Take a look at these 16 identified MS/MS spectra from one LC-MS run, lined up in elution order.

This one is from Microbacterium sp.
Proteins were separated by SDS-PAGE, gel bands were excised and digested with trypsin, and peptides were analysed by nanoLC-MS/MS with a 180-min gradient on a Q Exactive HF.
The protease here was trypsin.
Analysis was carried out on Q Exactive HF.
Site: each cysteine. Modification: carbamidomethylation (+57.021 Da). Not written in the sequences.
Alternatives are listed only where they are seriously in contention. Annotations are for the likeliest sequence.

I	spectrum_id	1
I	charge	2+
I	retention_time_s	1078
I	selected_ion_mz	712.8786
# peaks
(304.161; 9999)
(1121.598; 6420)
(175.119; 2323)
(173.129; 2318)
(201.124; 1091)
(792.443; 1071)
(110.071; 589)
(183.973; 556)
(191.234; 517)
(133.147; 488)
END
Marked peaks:
  175.12 y1 +R
  304.16 y2 +E
  201.12 b2 +TV
  1121.60 b11
  173.13 a2
Sequences that fit:
1) TVEPGAVVRPDER [0.90]
PTMs: none; Formula: C60H101N19O21; Calculated mass: 1423.7419 Da; Mass error: +0.5 ppm; Residues whose order the peaks leave open: T1-V2, E3-D11

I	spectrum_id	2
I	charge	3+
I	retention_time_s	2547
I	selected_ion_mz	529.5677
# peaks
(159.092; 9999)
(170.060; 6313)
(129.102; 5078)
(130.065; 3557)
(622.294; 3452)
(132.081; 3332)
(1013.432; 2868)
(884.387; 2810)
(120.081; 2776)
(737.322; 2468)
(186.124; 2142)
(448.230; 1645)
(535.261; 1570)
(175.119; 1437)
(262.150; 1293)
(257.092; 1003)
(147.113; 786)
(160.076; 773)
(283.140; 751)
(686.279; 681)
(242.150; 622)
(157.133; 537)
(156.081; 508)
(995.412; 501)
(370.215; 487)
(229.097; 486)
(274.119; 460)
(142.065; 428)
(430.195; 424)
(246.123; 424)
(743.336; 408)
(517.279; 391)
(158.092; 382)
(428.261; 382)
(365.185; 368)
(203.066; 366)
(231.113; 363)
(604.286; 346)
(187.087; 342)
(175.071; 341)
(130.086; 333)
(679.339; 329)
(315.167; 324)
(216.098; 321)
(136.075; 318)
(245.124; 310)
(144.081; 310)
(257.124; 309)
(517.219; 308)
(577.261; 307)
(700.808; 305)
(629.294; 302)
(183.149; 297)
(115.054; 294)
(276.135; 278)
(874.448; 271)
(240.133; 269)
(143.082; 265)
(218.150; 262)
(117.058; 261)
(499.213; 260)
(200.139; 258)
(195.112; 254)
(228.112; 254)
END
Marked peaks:
  175.12 y1 +R
  262.15 y2 +S
  448.23 y3 +W
  535.26 y4 +S
  622.29 y5 +S
  737.32 y6 +D
  884.39 y7 +F
  1013.43 y8 +E
  700.81 y12²⁺
  274.12 b2 +WS
  158.09 y1-NH3
  245.12 y2-NH3
  604.29 y5-H2O
  686.28 b6-NH3
  246.12 a2
  175.07 SS internal
  186.12 GK internal
  203.07 SD internal
  315.17 GKE internal
  430.20 DGKE internal
  120.08 immonium F
  159.09 immonium W
Sequences that fit:
1) WSDGKEFDSSWSR [0.99]
PTMs: none; Formula: C70H95N19O24; Calculated mass: 1585.6797 Da; Mass error: +1.0 ppm; Residues whose order the peaks leave open: D3-K5
Probably co-isolated: IQQFLSQNTYM[Oxidation]AK (3+, m/z 529.93): y1 147.11, y2 218.15, b2 242.15, y3 365.19, b4 517.28, y5 629.29, y6 743.34

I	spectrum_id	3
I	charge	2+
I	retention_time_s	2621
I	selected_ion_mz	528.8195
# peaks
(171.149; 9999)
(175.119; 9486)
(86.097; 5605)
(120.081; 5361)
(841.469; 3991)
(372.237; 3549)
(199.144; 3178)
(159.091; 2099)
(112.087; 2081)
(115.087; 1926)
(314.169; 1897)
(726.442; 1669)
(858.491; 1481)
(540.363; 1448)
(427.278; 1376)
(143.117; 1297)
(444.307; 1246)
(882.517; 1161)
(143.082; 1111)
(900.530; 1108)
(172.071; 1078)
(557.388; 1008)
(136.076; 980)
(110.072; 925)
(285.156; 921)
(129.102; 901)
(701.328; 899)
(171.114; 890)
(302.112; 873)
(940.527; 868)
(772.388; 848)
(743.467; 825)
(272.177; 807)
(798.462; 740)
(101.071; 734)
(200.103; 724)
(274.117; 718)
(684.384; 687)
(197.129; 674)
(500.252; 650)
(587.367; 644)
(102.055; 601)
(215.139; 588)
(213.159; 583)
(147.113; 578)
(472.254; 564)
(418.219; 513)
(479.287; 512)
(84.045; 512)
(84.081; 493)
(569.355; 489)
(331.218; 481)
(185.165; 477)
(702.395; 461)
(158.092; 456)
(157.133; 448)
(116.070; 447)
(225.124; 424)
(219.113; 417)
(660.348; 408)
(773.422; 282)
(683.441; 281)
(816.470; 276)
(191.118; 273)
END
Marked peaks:
  175.12 y1 +R
  331.22 y2 +R
  444.31 y3 +I
  557.39 y4 +I
  743.47 y5 +W
  372.24 y5²⁺
  858.49 y6 +D
  479.29 y7²⁺ +V
  199.14 b2 +VV
  314.17 b3 +D
  500.25 b4 +W
  882.52 b7 +IIR
  158.09 y1-NH3
  427.28 y3-NH3
  540.36 y4-NH3
  726.44 y5-NH3
  841.47 y6-NH3
  940.53 y7-NH3
  171.15 a2
  472.25 a4
  274.12 DW-CO internal
  302.11 DW internal
  569.36 WIIR internal
  86.10 immonium L/I
  112.09 immonium R-NH3
  159.09 immonium W
Sequences that fit:
1) VVDWIIRR [0.99]
PTMs: none; Formula: C49H81N15O11; Calculated mass: 1055.6240 Da; Mass error: +0.4 ppm; Residues whose order the peaks leave open: none

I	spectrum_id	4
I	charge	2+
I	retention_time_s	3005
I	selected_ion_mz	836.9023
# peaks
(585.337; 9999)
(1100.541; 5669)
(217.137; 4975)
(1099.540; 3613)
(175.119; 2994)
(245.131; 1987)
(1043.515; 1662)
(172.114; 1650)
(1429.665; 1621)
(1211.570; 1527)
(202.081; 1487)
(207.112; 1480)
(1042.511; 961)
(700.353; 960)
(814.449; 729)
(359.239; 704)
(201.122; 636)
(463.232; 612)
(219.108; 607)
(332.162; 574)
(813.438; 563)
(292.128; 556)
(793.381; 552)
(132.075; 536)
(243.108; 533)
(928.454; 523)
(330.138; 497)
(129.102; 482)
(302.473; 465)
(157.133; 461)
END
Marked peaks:
  175.12 y1 +R
  359.24 y3 +AL
  585.34 y5 +PE
  700.35 y6 +D
  813.44 y7 +I
  1042.51 y10 +GGD
  1099.54 y11 +G
  245.13 b2 +ML
  332.16 b3 +S
  217.14 a2
  201.12 LS internal
  202.08 SN internal
  243.11 NQ internal
  330.14 SNQ internal
Sequences that fit:
1) MLSNQGGGDIDPEALR [0.99]
PTMs: none; Formula: C68H113N21O26S; Calculated mass: 1671.7886 Da; Mass error: +0.8 ppm; Residues whose order the peaks leave open: M1-L2, N4-Q5, G7-D9, P12-E13, A14-L15

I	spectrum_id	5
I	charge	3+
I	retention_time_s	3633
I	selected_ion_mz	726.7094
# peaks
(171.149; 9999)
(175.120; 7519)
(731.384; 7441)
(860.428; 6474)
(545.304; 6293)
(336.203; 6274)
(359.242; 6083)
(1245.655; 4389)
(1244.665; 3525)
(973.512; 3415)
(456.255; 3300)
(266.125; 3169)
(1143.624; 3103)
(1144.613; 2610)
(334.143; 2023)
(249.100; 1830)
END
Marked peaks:
  175.12 y1 +R
  359.24 y3 +IA
  545.30 y5 +AD
  731.38 y6 +W
  860.43 y7 +E
  973.51 y8 +L
  1143.62 y10 +GL
  1244.67 y11 +T
  336.20 b3 +VVH
  456.26 y4-H2O
  171.15 a2
  266.13 HQ internal
  334.14 SM[Oxidation]V internal
Sequences that fit:
1) VVHQSM[Oxidation]VHTGLLEWADIAR [0.99]
PTMs: oxidation on M6; Formula: C96H152N28O28S; Calculated mass: 2177.1052 Da; Mass error: +0.6 ppm; Residues whose order the peaks leave open: V1-H3, Q4-H8, G10-L11, A15-D16, I17-A18

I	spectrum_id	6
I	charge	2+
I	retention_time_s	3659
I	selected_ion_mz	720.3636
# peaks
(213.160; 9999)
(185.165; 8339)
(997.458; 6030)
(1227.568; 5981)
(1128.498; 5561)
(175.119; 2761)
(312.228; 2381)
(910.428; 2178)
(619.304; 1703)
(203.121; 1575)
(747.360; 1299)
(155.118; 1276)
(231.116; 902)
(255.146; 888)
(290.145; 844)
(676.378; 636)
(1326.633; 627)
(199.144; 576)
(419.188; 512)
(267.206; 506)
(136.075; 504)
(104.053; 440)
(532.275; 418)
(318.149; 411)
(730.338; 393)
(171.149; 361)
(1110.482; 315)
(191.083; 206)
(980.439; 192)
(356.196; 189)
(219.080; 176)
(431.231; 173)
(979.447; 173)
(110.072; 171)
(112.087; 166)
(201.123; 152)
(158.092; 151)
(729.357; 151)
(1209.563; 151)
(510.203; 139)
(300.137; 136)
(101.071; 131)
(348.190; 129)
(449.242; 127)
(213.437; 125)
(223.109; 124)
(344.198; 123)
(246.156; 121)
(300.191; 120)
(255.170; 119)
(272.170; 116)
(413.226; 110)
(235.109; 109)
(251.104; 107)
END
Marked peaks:
  175.12 y1 +R
  290.15 y2 +D
  419.19 y3 +E
  532.28 y4 +L
  619.30 y5 +S
  747.36 y6 +Q
  910.43 y7 +Y
  997.46 y8 +S
  1128.50 y9 +M
  1227.57 y10 +V
  1326.63 y11 +V
  213.16 b2 +IV
  312.23 b3 +V
  158.09 y1-NH3
  729.36 y6-H2O
  730.34 y6-NH3
  979.45 y8-H2O
  980.44 y8-NH3
  1110.48 y9-H2O
  1209.56 y10-H2O
  185.17 a2
  171.15 VV-CO internal
  191.08 MS-CO internal
  199.14 VV internal
  201.12 SL internal
  203.12 VM-CO internal
  219.08 MS internal
  223.11 SY-CO internal
  231.12 VM internal
  251.10 SY internal
  300.14 VMS-H2O internal
  318.15 VMS internal
  510.20 MSYQ internal
  101.07 immonium Q
  104.05 immonium M
  112.09 immonium R-NH3
  136.08 immonium Y
Sequences that fit:
1) IVVMSYQSLEDR [0.99]
PTMs: none; Formula: C62H102N16O21S; Calculated mass: 1438.7126 Da; Mass error: +0.0 ppm; Residues whose order the peaks leave open: none

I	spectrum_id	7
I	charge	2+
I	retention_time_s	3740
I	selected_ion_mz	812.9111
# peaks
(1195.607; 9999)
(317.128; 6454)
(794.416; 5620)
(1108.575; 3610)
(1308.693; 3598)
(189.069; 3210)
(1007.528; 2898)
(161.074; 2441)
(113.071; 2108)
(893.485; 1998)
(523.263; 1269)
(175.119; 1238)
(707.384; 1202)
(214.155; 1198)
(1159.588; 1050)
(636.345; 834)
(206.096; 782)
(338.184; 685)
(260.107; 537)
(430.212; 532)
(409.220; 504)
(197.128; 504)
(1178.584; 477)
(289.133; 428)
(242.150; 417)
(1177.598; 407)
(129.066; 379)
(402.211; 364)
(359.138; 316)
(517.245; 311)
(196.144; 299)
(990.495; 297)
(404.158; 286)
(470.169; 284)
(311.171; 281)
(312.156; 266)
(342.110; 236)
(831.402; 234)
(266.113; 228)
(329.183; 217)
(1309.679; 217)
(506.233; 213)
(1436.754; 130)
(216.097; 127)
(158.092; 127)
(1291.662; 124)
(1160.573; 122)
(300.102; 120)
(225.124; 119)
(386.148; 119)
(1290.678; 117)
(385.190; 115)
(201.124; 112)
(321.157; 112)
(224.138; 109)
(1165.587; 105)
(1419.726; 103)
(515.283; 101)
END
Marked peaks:
  175.12 y1 +R
  338.18 y2 +Y
  409.22 y3 +A
  523.26 y4 +N
  636.35 y5 +L
  707.38 y6 +A
  794.42 y7 +S
  893.49 y8 +V
  1007.53 y9 +N
  1108.58 y10 +T
  1195.61 y11 +S
  1308.69 y12 +I
  1436.75 y13 +Q
  189.07 b2 +GM
  317.13 b3 +Q
  430.21 b4 +I
  517.25 b5 +S
  831.40 b8 +TNV
  158.09 y1-NH3
  321.16 y2-NH3
  506.23 y4-NH3
  990.50 y9-NH3
  1177.60 y11-H2O
  1178.58 y11-NH3
  1290.68 y12-H2O
  1291.66 y12-NH3
  1419.73 y13-NH3
  300.10 b3-NH3
  161.07 a2
  289.13 a3
  201.12 IS internal
  214.16 QI-CO internal
  216.10 TN internal
  242.15 QI internal
  260.11 MQ internal
  311.17 QIS-H2O internal
  329.18 QIS internal
Sequences that fit:
1) GMQISTNVSALNAYR [0.99]
PTMs: none; Formula: C68H113N21O23S; Calculated mass: 1623.8039 Da; Mass error: +2.3 ppm; Residues whose order the peaks leave open: G1-M2

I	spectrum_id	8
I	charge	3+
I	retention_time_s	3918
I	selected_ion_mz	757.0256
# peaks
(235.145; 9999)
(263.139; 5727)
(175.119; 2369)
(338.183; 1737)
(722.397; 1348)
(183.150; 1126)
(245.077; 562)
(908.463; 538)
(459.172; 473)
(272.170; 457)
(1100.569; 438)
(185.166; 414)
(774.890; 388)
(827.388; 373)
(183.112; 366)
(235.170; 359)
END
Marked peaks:
  175.12 y1 +R
  338.18 y2 +Y
  722.40 y5 +VRE
  908.46 y7 +AD
  774.89 y13²⁺
  263.14 b2 +VY
  235.15 a2
  245.08 DE internal
  459.17 VDDE internal
Sequences that fit:
1) VYVDDEPISLDDADVREYR [0.90]
PTMs: none; Formula: C98H149N25O37; Calculated mass: 2268.0546 Da; Mass error: +0.2 ppm; Residues whose order the peaks leave open: V1-Y2, V3-E6, P7-D12, A13-D14, V15-E17

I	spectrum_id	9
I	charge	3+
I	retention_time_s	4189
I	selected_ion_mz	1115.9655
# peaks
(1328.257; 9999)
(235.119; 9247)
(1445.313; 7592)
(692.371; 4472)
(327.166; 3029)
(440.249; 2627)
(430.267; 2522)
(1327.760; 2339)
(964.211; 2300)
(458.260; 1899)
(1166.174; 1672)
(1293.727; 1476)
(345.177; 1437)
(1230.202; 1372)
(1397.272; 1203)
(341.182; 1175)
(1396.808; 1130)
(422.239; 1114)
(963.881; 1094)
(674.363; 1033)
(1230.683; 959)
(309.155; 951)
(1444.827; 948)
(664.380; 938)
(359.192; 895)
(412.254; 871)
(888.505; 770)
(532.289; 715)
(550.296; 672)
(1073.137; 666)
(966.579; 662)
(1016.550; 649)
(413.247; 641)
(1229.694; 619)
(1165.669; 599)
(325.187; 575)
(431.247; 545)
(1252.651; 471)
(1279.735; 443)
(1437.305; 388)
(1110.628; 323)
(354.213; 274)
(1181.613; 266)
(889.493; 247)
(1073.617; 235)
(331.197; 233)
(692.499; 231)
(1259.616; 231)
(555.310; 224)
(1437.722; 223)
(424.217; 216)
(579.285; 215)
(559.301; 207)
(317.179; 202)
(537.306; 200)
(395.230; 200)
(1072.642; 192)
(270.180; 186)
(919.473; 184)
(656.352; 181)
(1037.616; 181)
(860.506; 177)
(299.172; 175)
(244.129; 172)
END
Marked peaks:
  413.25 y9²⁺
  1293.73 y15
  1072.64 y24²⁺
  1165.67 y26²⁺ +GE
  1229.69 y27²⁺ +Q
  1327.76 y29²⁺ +PV
  1444.83 y31²⁺ +PH
  244.13 b3 +VGS
  345.18 b4 +T
  458.26 b5 +I
  555.31 b6 +P
  692.37 b7 +H
  888.51 b9 +PV
  1016.55 b10 +Q
  354.21 y3-NH3
  327.17 b4-H2O
  440.25 b5-H2O
  537.31 b6-H2O
  674.36 b7-H2O
  317.18 a4
  430.27 a5
  664.38 a7
  270.18 GVI internal
  299.17 AAGV internal
  325.19 PVQ internal
  359.19 GSTI internal
  559.30 PHPVQ internal
  1230.20 y27²⁺ 13C
Sequences that fit:
1) VGSTIPHPVQGEAAAGVVLLRPAAAGTGVIAGGPVR [0.90]
PTMs: none; Formula: C148H249N45O43; Calculated mass: 3344.8681 Da; Mass error: +2.0 ppm; Residues whose order the peaks leave open: V1-S3, P8-V9, G11-E12, A13-R21, P22-T27, G28-R36

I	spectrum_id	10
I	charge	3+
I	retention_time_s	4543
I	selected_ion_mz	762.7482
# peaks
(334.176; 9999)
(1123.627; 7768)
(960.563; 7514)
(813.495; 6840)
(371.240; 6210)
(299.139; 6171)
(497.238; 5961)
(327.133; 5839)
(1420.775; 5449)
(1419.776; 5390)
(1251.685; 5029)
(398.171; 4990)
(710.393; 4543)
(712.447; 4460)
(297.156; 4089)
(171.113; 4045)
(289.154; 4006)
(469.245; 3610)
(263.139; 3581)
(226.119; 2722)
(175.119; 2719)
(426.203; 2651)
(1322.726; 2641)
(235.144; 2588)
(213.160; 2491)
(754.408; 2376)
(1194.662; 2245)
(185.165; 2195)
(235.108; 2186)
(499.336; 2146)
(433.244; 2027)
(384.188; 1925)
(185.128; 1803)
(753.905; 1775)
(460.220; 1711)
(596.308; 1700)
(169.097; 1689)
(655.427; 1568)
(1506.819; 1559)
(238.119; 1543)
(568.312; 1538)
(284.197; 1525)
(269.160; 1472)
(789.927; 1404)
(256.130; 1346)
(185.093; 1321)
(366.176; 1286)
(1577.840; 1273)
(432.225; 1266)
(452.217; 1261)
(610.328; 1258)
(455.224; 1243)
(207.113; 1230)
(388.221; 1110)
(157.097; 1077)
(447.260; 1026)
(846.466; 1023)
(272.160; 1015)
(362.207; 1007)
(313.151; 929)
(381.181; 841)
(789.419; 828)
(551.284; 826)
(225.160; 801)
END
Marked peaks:
  175.12 y1 +R
  371.24 y3 +PV
  499.34 y4 +K
  655.43 y6 +GV
  712.45 y7 +G
  813.50 y8 +T
  960.56 y9 +F
  1123.63 y10 +Y
  1194.66 y11 +A
  1251.69 y12 +G
  1322.73 y13 +A
  1419.78 y14 +P
  710.39 y14²⁺
  1506.82 y15 +S
  753.91 y15²⁺
  1577.84 y16 +A
  789.42 y16²⁺
  171.11 b2 +VA
  334.18 b3 +Y
  497.24 b4 +Y
  596.31 b5 +V
  469.25 a4
  568.31 a5
  157.10 GV internal
  169.10 PA internal
  185.09 SP internal
  185.13 IA internal
  185.17 VI-CO internal
  207.11 AY-CO internal
  213.16 VI internal
  226.12 PAG internal
  235.11 AY internal
  235.14 YV-CO internal
  238.12 ASP-H2O internal
  256.13 ASP internal
  263.14 YV internal
  272.16 IAS internal
  284.20 VIA internal
  297.16 PAGA internal
  299.14 YY-CO internal
  313.15 SPAG internal
  327.13 YY internal
  398.17 AYY internal
  426.20 YYV internal
  447.26 YVIA internal
  460.22 PAGAY internal
  754.41 y15²⁺ 13C
  789.93 y16²⁺ 13C
  1420.78 y14 13C
Sequences that fit:
1) VAYYVIASPAGAYFTGGVKPVR [0.99]
PTMs: none; Formula: C109H164N26O28; Calculated mass: 2285.2208 Da; Mass error: +0.8 ppm; Residues whose order the peaks leave open: V1-A2, G17-V18, P20-V21

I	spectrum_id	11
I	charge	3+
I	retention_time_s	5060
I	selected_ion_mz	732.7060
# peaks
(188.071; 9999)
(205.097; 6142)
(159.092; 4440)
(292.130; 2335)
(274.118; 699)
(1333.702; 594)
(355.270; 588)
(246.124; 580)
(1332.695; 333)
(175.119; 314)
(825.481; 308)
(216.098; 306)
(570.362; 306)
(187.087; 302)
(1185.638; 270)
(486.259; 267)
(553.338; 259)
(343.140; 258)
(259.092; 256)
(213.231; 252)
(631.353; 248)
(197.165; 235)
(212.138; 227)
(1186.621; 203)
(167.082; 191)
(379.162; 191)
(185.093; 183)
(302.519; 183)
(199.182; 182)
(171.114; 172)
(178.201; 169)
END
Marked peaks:
  205.10 y1 +W
  292.13 y2 +S
  379.16 y3 +S
  355.27 b3 +KLL
  570.36 b5 +SQ
  825.48 b8 +PSA
  1185.64 b11 +SSW
  1332.70 b12 +F
  187.09 y1-H2O
  274.12 y2-H2O
  553.34 b5-NH3
  167.08 PS-H2O internal
  185.09 PS internal
  216.10 SQ internal
  259.09 EE internal
  486.26 KEEV internal
  159.09 immonium W
Sequences that fit:
1) KLLSQPSASSWFKEEVSSW [0.90]
PTMs: none; Formula: C101H150N24O31; Calculated mass: 2195.0899 Da; Mass error: +2.9 ppm; Residues whose order the peaks leave open: K1-L3, S4-Q5, P6-A8, S9-W11, K13-V16

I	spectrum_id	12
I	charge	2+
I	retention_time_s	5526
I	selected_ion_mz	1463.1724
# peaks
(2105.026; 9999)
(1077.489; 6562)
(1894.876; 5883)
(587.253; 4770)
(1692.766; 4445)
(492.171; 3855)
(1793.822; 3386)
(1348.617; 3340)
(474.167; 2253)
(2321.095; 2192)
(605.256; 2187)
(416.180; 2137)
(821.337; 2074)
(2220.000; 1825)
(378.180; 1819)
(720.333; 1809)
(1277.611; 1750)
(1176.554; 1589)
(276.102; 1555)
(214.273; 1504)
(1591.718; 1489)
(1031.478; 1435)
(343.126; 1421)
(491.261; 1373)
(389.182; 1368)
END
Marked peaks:
  378.18 y3 +CAK
  491.26 y4 +L
  720.33 y6 +DN
  1077.49 y9 +EEV
  1176.55 y10 +V
  1277.61 y11 +T
  1348.62 y12 +A
  1591.72 y14 +QD
  1692.77 y15 +T
  1793.82 y16 +T
  1894.88 y17 +T
  2105.03 y19 +PI
  2220.00 y20 +D
  2321.10 y21 +T
  492.17 b5
  605.26 b6 +I
  821.34 b8 +TD
  1031.48 b10 +PI
  343.13 b4-H2O
  474.17 b5-H2O
  587.25 b6-H2O
  276.10 SGM internal
  389.18 SGMI internal
  416.18 TQDA internal
Sequences that fit:
1) SESGMITDPITTTQDATVEEVDNLCAK [0.99]
PTMs: only the fixed ones; Formula: C119H197N31O50S2; Calculated mass: 2924.3267 Da; Mass error: +1.2 ppm; Residues whose order the peaks leave open: S1-M5, P9-I10, Q14-D15, E19-V21, D22-N23, C25-K27

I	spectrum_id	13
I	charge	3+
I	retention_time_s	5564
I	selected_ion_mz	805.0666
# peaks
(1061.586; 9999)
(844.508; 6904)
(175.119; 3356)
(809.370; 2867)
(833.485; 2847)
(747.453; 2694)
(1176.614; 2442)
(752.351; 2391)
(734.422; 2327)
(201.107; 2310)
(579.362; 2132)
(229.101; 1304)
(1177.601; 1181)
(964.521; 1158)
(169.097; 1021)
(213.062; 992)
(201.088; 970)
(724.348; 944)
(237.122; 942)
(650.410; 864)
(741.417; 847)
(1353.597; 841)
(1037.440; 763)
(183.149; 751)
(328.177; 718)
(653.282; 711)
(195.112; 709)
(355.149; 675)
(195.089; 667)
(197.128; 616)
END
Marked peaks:
  175.12 y1 +R
  734.42 y6
  833.49 y7 +V
  1061.59 y9 +PM
  1176.61 y10 +D
  195.09 b2 +HG
  653.28 b6
  752.35 b7 +V
  809.37 b8 +G
  201.09 EA internal
  201.11 PM-CO internal
  229.10 PM internal
Sequences that fit:
1) HGHGTYVGPMSLDPMVEALVFR [0.90]
PTMs: none; Formula: C108H165N29O30S2; Calculated mass: 2412.1719 Da; Mass error: +2.5 ppm; Residues whose order the peaks leave open: H1-G2, H3-Y6, P9-L12, P14-M15, E17-F21

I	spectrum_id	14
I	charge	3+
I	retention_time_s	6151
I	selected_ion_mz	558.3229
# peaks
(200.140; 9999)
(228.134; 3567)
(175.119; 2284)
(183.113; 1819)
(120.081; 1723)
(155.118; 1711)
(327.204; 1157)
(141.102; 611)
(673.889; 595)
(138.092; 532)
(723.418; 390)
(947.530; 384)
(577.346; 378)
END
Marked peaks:
  175.12 y1 +R
  577.35 y5
  947.53 y8 +EQL
  673.89 y12²⁺
  723.42 y13²⁺ +V
  228.13 b2 +NL
  327.20 b3 +V
  200.14 a2
  120.08 immonium F
Sequences that fit:
1) NLVGSVREQLAALFR [0.90]
PTMs: none; Formula: C74H125N23O21; Calculated mass: 1671.9420 Da; Mass error: +2.9 ppm; Residues whose order the peaks leave open: N1-L2, G4-R7, E8-L10, A11-F14

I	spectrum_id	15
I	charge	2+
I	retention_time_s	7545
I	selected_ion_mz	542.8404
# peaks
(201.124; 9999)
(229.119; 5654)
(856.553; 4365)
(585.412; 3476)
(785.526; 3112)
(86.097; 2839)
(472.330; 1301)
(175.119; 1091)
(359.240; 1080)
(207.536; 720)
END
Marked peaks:
  175.12 y1 +R
  359.24 y3 +AL
  472.33 y4 +L
  585.41 y5 +I
  785.53 y7 +SL
  229.12 b2 +DL
  201.12 a2
  86.10 immonium L/I
Sequences that fit:
1) DLASLILALR [0.99]
PTMs: none; Formula: C49H89N13O14; Calculated mass: 1083.6652 Da; Mass error: +1.0 ppm; Residues whose order the peaks leave open: D1-L2, S4-L5, A8-L9

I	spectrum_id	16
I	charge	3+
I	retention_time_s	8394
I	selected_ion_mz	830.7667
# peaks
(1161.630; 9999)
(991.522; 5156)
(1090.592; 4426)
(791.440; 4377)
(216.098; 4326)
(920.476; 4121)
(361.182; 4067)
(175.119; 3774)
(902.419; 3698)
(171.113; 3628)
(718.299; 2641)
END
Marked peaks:
  175.12 y1 +R
  361.18 y3 +GE
  791.44 y7
  920.48 y8 +E
  991.52 y9 +A
  1090.59 y10 +V
  1161.63 y11 +A
  718.30 b6
  902.42 b8 +LA
  171.11 AV internal
  216.10 SQ internal
Sequences that fit:
1) VCNNMVLAVSQIAVAEAFVLGER [0.90]
PTMs: only the fixed ones; Formula: C108H180N30O33S2; Calculated mass: 2489.2771 Da; Mass error: +0.5 ppm; Residues whose order the peaks leave open: V1-V6, L7-A8, V9-I12, A17-L20, G21-E22